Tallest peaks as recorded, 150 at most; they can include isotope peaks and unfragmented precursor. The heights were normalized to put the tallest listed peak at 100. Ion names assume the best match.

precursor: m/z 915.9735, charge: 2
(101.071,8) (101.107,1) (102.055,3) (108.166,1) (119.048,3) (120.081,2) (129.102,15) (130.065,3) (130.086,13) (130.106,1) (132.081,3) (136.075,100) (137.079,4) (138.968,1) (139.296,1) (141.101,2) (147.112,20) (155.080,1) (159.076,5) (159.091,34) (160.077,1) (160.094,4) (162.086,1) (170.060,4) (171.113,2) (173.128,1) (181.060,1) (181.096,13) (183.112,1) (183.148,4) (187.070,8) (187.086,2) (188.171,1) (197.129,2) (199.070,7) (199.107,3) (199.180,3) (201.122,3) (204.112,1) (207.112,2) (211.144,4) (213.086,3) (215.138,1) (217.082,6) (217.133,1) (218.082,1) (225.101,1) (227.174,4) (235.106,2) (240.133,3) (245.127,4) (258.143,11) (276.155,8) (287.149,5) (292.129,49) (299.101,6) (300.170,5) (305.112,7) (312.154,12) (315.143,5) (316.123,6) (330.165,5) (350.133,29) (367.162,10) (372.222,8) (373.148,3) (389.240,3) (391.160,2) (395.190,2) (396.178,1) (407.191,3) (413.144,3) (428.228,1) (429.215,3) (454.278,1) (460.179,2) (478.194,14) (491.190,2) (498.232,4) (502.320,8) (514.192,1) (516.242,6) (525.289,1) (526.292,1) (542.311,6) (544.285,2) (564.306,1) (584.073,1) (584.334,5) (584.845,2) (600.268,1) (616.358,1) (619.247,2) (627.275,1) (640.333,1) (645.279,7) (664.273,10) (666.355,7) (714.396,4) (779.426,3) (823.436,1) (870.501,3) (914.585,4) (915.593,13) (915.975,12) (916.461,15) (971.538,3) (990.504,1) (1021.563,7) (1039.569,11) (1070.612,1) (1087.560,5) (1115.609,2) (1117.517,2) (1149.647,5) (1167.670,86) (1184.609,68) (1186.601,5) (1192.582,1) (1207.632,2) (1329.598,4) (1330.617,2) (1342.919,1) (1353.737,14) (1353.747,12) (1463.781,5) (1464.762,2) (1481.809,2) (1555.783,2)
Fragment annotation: 136.075 imm(Y) | 1167.670 y(10) | 292.129 int(YQ) | 159.091 imm(W) | 350.133 b(3) | 147.112 y(1) | 129.102 y(1)-H2O | 478.194 b(4) | 130.086 y(1)-NH3 | 1353.747 y(11) | 915.975 precursor++ | 258.143 y(2)-H2O | 664.273 b(5) | 187.070 b(2) | 276.155 y(2) | 502.320 y(4) | 101.071 imm(Q) | 666.355 int(PVTRPD) | 159.076 a(2) | 315.143 int(QW) | 584.334 y(10)++ | 1149.647 y(10)-H2O | 287.149 int(QW-CO) | 1463.781 y(12)-H2O | 714.396 y(6) | 160.094 imm(W) iso1 | 137.079 imm(Y) iso1 | 1329.598 b(11) | 227.174 int(IL) | 971.538 y(8) | 199.180 int(IL-CO) | 201.122 int(VT) | 389.240 y(3) | 102.055 imm(E) | 870.501 y(7) | 213.086 int(PD) | 1555.783 b(13) | 1117.517 b(9) | 235.106 int(AY) | 197.129 int(PV) | 207.112 int(AY-CO) | 1481.809 y(12) | 1464.762 y(12)-NH3 | 460.179 b(4)-H2O | 173.128 int(VT-CO) | 1070.612 y(9) | 454.278 int(PVTR) | 183.112 int(VT-H2O) | 160.077 a(2) iso1 | 101.107 imm(K) | 130.106 y(1)-H2O iso1
Best candidate: DAYQWPVTRPDILEK
Probability: 99%
Modifications: none
Molecular formula: C84H127N21O25
Monoisotopic mass: 1829.9312 Da
Matched intensity: 60%
Cleavages seen: 12 of 14
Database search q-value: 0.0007

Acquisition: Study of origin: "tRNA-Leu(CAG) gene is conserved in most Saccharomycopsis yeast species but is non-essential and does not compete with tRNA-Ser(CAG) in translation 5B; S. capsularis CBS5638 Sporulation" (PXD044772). The origin of the sample is Saccharomycopsis capsularis. Conditions of this sample: strain: CBS5638; material: cells; treatment: sporulation; time: 24 days; medium: YM agar. The sample was digested using trypsin. Source instrument: Q Exactive. These are deconvoluted peaks, so an ion of higher charge, the precursor included, can appear at its 1+ m/z.